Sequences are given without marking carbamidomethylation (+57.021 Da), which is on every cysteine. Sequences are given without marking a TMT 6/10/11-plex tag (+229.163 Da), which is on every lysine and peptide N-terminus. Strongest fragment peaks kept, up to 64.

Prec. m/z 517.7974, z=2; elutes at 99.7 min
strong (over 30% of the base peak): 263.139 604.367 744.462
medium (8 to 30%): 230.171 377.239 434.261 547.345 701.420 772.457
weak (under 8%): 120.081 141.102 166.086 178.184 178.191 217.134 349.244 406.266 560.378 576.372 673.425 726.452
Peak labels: 166.09 is y1 +F, 263.14 is y2 +P, 377.24 is b1 +F, 434.26 is b2 +G, 547.35 is b3 +L, 604.37 is b4 +G, 701.42 is b5 +P, 772.46 is b6 +A, 349.24 is a1, 406.27 is a2, 576.37 is a4, 673.43 is a5, 744.46 is a6, 120.08 is imm F, 230.17 is tag ion
Rank 1: FGLGPAPF
Confidence: secure, 99%
Molecular formula: C49[13C]4H76N9[15N]O11
Theoretical neutral mass: 1033.5800 Da
Precursor error: +0.3 ppm
Intensity explained: 97%
Cleavages seen: 7 of 7
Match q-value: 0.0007
Termini: one end was not made by the enzyme
Order taken from the database: none

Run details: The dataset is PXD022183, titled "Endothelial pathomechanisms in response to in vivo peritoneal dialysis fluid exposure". The sample originates from Homo sapiens. The digesting enzyme was trypsin. Precursors were fragmented using HCD; instrument: Q Exactive.